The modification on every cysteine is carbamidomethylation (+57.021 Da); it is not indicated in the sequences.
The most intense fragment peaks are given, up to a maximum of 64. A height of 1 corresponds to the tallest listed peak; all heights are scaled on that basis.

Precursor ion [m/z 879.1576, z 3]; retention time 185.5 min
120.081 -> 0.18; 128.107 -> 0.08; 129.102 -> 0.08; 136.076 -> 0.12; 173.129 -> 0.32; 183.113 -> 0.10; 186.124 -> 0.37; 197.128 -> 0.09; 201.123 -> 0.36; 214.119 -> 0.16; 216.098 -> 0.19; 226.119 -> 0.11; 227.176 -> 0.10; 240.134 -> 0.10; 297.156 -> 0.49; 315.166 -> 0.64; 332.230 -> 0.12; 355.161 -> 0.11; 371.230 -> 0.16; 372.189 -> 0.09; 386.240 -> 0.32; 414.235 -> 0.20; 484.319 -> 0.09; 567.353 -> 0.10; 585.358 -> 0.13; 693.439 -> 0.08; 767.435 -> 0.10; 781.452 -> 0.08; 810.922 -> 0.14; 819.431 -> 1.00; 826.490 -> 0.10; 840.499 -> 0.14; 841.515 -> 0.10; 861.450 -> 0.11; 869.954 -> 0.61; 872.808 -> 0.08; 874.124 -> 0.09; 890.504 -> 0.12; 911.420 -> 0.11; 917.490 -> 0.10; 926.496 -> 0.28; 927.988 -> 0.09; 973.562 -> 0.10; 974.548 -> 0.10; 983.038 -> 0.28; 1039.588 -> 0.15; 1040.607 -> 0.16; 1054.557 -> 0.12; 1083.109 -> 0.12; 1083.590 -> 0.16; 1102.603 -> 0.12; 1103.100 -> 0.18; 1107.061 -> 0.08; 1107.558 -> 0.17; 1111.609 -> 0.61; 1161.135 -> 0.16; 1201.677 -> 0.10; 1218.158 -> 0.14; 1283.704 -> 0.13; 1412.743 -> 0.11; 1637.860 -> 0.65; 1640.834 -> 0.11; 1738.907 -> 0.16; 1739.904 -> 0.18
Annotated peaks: 819.431 is y14^2 | 1637.860 is y14 | 315.166 is b3 | 1111.609 is y20^2 | 869.954 is y15^2 | 297.156 is b3-H2O | 186.124 is int. GK | 201.123 is b2 | 173.129 is a2 | 386.240 is a4 | 926.496 is y16^2 | 983.038 is y17^2 | 414.235 is b4 | 216.098 is int. TN | 1739.904 is y15+i | 1103.100 is y20-NH3^2 | 120.081 is F immonium | 1040.607 is y9 | 1161.135 is y21^2 | 371.230 is int. GSLL | 214.119 is int. NV | 1738.907 is y15 | 1039.588 is y18^2 | 810.922 is y14-NH3^2 | 1218.158 is y22^2 | 840.499 is y7 | 1283.704 is y11 | 332.230 is y3 | 1102.603 is y20-H2O^2 | 1083.109 is y19^2 | 355.161 is int. PQE | 1412.743 is y12 | 226.119 is int. PQ | 861.450 is y15-NH3^2 | 183.113 is b2-H2O | 917.490 is y16-H2O^2 | 767.435 is b8-NH3 | 227.176 is int. LL | 372.189 is int. TNVG | 693.439 is y6 | 129.102 is y1-H2O
Call: VTNVGSLLLTPQENESLFTFLGKK
Match probability: 99%
Formula: C120H195N29O37; Theoretical neutral mass: 2634.4269 Da; Precursor mass error: +9.1 ppm; Intensity explained: 80%; From protein: Actin nucleation-promoting factor WASL (WASL, O00401); Position in protein: 14-37; Organism: Homo sapiens; Observed mass: 2634.451 Da; Order taken from the database: V1-T2, P11-Q12, N14-E15, S16-L17, T19-L21, G22-K24

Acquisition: Species sampled: Homo sapiens. The proteins had been digested by trypsin. Fragmentation by HCD.